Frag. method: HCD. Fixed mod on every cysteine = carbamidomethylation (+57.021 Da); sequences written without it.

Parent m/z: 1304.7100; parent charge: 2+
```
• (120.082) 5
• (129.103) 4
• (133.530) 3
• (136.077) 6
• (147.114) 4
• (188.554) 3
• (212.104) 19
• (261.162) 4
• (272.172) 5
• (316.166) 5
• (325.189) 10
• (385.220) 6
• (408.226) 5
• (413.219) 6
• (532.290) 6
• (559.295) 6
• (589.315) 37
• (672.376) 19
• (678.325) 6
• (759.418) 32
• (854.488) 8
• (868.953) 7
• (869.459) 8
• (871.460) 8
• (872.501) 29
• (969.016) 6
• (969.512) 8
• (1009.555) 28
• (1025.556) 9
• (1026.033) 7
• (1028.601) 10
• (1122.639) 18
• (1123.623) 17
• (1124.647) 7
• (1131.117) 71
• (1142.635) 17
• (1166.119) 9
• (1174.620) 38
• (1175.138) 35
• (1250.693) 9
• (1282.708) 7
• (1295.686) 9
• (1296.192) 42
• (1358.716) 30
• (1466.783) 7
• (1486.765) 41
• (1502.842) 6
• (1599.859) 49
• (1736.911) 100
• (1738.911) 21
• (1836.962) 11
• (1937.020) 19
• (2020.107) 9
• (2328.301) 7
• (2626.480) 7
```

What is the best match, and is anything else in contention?
FISPNITVHLQSENGVLGLGPYPR
Reliability: 0.99
Other candidates: none found

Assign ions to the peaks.
| m/z | ion |
|---|---|
| 120.082 | F immonium |
| 136.077 | Y immonium |
| 212.104 | internal PN |
| 261.162 | b(2) |
| 272.172 | y(2) |
| 325.189 | internal PNI |
| 532.290 | y(4) |
| 559.295 | b(5) |
| 589.315 | y(5) |
| 672.376 | b(6) |
| 759.418 | y(7) |
| 854.488 | b(8)-H2O |
| 868.953 | b(16) 2+ |
| 869.459 | b(16) 2+ iso1 |
| 872.501 | b(8) |
| 969.016 | y(18) 2+ |
| 969.512 | y(18) 2+ iso1 |
| 1009.555 | b(9) |
| 1025.556 | y(19) 2+ |
| 1028.601 | y(10) |
| 1122.639 | b(10) |
| 1131.117 | y(21) 2+ |
| 1142.635 | y(11) |
| 1166.119 | y(22)-NH3 2+ |
| 1174.620 | y(22) 2+ |
| 1250.693 | b(11) |
| 1295.686 | precursor-H2O 2+ |
| 1296.192 | precursor-NH3 2+ |
| 1358.716 | y(13) |
| 1466.783 | b(13) |
| 1486.765 | y(14) |
| 1599.859 | y(15) |
| 1736.911 | b(16) |
| 1937.020 | y(18) |
| 2020.107 | b(19) |

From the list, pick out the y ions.
y2, y4, y5, y7, y10, y11, y13, y14, y15, y18, y19, y21 and y22.

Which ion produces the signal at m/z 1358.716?
The signal at m/z 1358.716 corresponds to y(13), namely the last 13 residues (SENGVLGLGPYPR), charge 1+.

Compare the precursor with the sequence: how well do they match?
Using the theoretical m/z of 1304.6977, one obtains an error of +9.4 ppm.